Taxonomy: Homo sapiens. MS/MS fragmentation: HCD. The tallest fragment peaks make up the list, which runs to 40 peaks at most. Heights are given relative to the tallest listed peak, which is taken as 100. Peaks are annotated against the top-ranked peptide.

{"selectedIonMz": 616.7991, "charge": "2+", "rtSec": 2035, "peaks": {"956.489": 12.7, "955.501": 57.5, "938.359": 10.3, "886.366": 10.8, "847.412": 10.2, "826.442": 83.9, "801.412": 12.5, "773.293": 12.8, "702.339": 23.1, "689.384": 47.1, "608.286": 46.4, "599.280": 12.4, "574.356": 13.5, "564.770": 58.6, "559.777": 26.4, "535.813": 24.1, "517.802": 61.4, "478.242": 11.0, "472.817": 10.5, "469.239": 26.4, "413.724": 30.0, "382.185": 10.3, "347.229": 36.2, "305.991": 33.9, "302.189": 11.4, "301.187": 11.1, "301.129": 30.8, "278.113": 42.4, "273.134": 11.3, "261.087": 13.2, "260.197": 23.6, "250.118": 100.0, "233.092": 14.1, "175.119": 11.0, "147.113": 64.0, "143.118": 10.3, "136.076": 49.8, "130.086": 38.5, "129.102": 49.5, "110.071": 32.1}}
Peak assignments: imm. H at 110.071; y1-H2O at 129.102; y1-NH3 at 130.086; imm. Y at 136.076; y1 at 147.113; a2 at 250.118; y2 at 260.197; b2-NH3 at 261.087; b2 at 278.113; y3 at 347.229; y7 2+ at 413.724; y8-H2O 2+ at 469.239; y8 2+ at 478.242; y9 2+ at 559.777; y5 at 574.356; prec-NH3 2+ at 608.286; y6 at 689.384; y7 at 826.442; b7 at 886.366
Best candidate: NYEHDNISLK - 99%
Formula: C53H81N15O19
Precursor error: +0.3 ppm
Bonds covered: 8 of 9
From protein: U3 small nucleolar RNA-associated protein 4 homolog (UTP4, Q969X6)
Measured neutral mass: 1231.584 Da